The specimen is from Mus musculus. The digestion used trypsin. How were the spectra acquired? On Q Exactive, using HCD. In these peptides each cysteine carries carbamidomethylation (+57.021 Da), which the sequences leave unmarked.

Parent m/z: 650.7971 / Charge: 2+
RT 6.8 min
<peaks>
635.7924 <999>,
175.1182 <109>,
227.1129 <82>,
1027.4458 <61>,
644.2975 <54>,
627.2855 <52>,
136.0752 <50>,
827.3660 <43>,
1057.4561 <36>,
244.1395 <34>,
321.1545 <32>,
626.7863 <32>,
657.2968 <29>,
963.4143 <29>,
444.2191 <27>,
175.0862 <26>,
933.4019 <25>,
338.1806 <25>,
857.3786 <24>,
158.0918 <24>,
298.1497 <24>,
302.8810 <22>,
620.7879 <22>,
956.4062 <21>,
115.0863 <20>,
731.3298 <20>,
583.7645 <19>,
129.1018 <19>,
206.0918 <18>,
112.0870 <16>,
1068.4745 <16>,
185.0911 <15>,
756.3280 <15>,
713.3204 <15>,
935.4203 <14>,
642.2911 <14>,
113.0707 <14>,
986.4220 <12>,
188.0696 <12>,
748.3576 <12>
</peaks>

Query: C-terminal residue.
Leucine or isoleucine, written L/I.

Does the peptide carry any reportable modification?
Yes. To report: oxidation on M8.

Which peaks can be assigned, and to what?
112.0870,immonium R-NH3
136.0752,immonium Y
227.1129,b2-NH3
244.1395,b2
298.1497,b3-NH3
444.2191,b4
627.2855,b6-NH3
642.2911,precursor-NH3²⁺
644.2975,b6
657.2968,y5
713.3204,b7-H2O
731.3298,b7
857.3786,y7
986.4220,y8
1057.4561,y9

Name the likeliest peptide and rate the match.
#1 SRAEAESM[Oxidation]YQI	0.99

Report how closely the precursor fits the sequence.
The calculated m/z is 650.7955, so the error is +2.4 ppm.

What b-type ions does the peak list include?
b2, b4, b6 and b7.

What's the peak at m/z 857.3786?
m/z 857.3786 is identified as y7, representing the last 7 residues (AESMYQI), charge 1+.